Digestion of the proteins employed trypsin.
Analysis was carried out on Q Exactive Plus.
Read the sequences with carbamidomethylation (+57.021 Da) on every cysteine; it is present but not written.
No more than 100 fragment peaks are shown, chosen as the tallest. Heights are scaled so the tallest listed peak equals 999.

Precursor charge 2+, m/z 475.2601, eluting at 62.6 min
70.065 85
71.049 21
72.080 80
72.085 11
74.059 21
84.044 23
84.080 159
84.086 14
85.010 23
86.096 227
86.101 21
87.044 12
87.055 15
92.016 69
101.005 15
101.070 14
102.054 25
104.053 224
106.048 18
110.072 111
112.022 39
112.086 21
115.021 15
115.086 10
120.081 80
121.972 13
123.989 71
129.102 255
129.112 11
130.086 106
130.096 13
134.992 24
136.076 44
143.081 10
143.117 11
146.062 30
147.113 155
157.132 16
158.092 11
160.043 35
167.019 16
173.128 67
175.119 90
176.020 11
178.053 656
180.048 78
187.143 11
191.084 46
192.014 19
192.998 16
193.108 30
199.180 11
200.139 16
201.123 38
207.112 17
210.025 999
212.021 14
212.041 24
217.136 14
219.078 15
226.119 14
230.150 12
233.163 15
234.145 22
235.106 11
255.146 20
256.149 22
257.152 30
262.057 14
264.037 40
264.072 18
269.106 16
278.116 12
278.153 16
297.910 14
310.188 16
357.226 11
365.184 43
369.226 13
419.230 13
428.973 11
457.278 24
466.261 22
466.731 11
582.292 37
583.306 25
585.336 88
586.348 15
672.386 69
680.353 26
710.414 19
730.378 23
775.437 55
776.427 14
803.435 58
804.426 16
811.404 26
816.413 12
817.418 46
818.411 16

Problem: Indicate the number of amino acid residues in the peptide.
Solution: Its length is 8 residues.

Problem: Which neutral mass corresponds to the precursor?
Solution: It is 948.506 Da, since (m/z − 1.00728) × 2 gives that value.

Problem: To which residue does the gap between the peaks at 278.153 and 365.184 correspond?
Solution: That is a gap of 87.031, so it matches serine (S) (residue mass 87.032).

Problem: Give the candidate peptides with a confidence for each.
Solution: SIRLDSMK
Confidence in the match: secure

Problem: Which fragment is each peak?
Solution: y1-H2O+ = 129.10, imm. L/I = 86.10, imm. M = 104.05, imm. K-NH3 = 84.08, y1+ = 147.11, y1-NH3+ = 130.09, b5+ = 585.34, a2+ = 173.13, y3+ = 365.18, b2+ = 201.12, parent-H2O++ = 466.26, imm. R-NH3 = 112.09, y2+ = 278.15, b3+ = 357.23

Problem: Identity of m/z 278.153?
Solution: It is y2+ at m/z 278.153: the last 2 residues (MK), charge 1+.

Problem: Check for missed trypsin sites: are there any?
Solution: Count: 1. Location: after R3.

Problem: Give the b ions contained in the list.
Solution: b2, b3 and b5.

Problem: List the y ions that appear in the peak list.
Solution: y1, y2 and y3.